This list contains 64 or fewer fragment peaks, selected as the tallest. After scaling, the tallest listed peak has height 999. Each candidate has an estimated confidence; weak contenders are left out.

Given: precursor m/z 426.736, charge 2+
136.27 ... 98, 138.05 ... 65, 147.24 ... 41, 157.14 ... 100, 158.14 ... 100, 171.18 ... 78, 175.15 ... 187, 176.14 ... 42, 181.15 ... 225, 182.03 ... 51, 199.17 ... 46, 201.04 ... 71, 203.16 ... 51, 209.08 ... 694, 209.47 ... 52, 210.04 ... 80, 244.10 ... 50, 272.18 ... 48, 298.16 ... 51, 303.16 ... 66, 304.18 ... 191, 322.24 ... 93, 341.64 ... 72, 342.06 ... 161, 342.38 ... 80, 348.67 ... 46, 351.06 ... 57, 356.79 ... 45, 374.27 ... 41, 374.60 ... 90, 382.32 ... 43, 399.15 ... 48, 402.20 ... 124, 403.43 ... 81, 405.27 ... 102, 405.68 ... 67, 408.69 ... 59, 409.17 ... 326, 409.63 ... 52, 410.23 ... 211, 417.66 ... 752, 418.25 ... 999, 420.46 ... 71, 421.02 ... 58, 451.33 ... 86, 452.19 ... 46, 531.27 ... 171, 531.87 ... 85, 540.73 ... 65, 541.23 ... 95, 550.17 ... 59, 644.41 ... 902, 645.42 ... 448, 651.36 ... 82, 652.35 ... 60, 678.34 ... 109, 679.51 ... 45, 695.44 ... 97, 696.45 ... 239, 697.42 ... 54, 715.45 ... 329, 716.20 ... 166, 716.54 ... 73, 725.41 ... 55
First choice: HALEVQR
How sure: 99%
Mods: none | Molecular formula: C36H61N13O11 | Share of listed intensity explained: 48% | Bond coverage: 6 of 6 | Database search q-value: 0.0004 | From protein: GAE domain-containing protein (AB1Y20_019875, A0AB34JS33) | Species: Prymnesium parvum | Order taken from the database: none
Peak identities: 157.14 = y1-H2O | 175.15 = y1 | 181.15 = a2 | 209.08 = b2 | 303.16 = y2 | 304.18 = b3-H2O | 322.24 = b3 | 402.20 = y3 | 417.66 = parent-H2O^2 | 451.33 = b4 | 531.27 = y4 | 644.41 = y5 | 645.42 = y5 13C | 678.34 = b6 | 679.51 = b6 13C | 715.45 = y6

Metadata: The sample was prepared from Prymnesium parvum. Recorded for this sample: strain: 12B1; material: lyophilized cell pellet; extract: tryptic peptides (urea/SDS lysate). Cleavage enzyme: trypsin. Data were collected with CID fragmentation on Orbitrap Fusion. MS2 resolution: low (0.5 m/z tolerance).